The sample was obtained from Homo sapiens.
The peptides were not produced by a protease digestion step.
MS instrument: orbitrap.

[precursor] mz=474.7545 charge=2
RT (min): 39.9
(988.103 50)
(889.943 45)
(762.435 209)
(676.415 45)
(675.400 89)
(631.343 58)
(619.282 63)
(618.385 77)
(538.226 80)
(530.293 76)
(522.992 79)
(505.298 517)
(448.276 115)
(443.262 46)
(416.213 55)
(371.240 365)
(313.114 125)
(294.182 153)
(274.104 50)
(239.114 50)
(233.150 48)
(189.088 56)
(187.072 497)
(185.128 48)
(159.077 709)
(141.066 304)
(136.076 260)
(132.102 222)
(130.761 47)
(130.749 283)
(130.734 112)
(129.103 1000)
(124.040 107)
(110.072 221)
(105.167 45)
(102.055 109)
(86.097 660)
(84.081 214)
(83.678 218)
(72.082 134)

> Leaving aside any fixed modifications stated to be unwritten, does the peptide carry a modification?
Modifications to report: none.

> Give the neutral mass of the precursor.
947.494 Da, found by subtracting 1.00728 from the m/z and multiplying the difference by 2.

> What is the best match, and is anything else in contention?
GESGLGKSTL
Confidence in the match: 99%

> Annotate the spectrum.
imm(K-NH3) 84.081; imm(L/I) 86.097; imm(E) 102.055; y1 132.102; a2 159.077; b2 187.072; internal ST 189.088; y2 233.150; b3 274.104; b4-H2O 313.114; y4 448.276; y5 505.298; y6 618.385; y7 675.400; y8 762.435